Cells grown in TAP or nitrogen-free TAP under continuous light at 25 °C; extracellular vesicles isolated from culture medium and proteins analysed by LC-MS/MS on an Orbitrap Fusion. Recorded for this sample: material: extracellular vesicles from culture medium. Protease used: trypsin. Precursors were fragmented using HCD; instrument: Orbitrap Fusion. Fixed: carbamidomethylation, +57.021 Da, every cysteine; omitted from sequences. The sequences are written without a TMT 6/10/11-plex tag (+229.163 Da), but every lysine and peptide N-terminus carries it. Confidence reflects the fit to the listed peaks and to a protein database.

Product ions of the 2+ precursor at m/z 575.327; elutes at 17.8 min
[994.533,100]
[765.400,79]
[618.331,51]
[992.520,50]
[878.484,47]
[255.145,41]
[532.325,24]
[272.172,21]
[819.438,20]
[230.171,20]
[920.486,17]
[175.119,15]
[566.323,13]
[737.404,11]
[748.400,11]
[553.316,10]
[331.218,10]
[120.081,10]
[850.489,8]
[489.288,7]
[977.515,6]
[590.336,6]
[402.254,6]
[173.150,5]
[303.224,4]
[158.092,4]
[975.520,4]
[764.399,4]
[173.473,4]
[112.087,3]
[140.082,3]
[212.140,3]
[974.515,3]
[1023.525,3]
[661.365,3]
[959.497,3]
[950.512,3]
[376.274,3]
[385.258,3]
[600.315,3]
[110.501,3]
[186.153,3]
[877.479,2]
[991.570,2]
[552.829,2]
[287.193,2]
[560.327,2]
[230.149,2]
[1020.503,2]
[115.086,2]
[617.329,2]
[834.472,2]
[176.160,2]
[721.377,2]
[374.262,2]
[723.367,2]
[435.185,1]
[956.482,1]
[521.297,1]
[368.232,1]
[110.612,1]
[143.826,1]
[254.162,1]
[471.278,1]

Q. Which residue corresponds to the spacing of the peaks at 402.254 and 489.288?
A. The difference is 87.034, which corresponds to serine (S), residue mass 87.032.

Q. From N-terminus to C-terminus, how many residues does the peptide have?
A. Peptide length = 8 residues.

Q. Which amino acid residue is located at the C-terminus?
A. R, arginine.

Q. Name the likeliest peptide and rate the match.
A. TASEFIPR, probability 99%

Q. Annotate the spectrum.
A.
m/z 112.087: R-NH3 immonium
m/z 120.081: F immonium
m/z 158.092: y1-NH3+
m/z 175.119: y1+
m/z 230.171: cleaved tag
m/z 254.162: y2-H2O+
m/z 255.145: y2-NH3+
m/z 272.172: y2+
m/z 303.224: a1+
m/z 331.218: b1+
m/z 368.232: y3-NH3+
m/z 374.262: a2+
m/z 385.258: y3+
m/z 402.254: b2+
m/z 435.185: int(ASEF)
m/z 471.278: b3-H2O+
m/z 489.288: b3+
m/z 532.325: y4+
m/z 566.323: p-H2O++
m/z 590.336: a4+
m/z 600.315: b4-H2O+
m/z 618.331: b4+
m/z 661.365: y5+
m/z 737.404: a5+
m/z 748.400: y6+
m/z 765.400: b5+
m/z 819.438: y7+
m/z 850.489: a6+
m/z 878.484: b6+